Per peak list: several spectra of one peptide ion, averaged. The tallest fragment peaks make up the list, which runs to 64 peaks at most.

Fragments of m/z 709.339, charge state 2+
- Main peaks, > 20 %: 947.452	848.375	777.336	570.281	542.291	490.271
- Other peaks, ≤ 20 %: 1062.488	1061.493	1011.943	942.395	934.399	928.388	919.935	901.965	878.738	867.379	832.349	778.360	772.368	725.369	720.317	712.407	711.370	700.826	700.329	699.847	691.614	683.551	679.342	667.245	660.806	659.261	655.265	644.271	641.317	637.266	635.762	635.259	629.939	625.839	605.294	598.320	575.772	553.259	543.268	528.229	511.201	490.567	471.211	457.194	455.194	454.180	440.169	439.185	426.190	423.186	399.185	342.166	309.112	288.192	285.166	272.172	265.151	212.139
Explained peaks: 490.271: y4 | 605.294: y5 +D | 720.317: y6 +D | 777.336: y7 +G | 848.375: y8 +A | 947.452: y9 +V | 1061.493: y10 +N | 471.211: b5 | 570.281: b6 +V | 641.317: b7 +A | 928.388: b10 +GDD | 644.271: y13-NH3^2 | 454.180: b5-NH3 | 553.259: b6-NH3 | 542.291: a6 | 700.329: prec-H2O^2 | 700.826: prec-NH3^2 | 1062.488: y10 M+1
Top hit: LN[Deamidated]GANVAGDDPFAR
Reliability: near certain
Runners-up: none
Modifications: deamidation on N2
Elemental formula: C60H92N18O22
Calculated mass: 1416.6634 Da
Share of listed intensity explained: 55%
Order taken from the database: L1-A4, P11-R14

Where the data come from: The sample is from Zea mays. Fragmented using CID.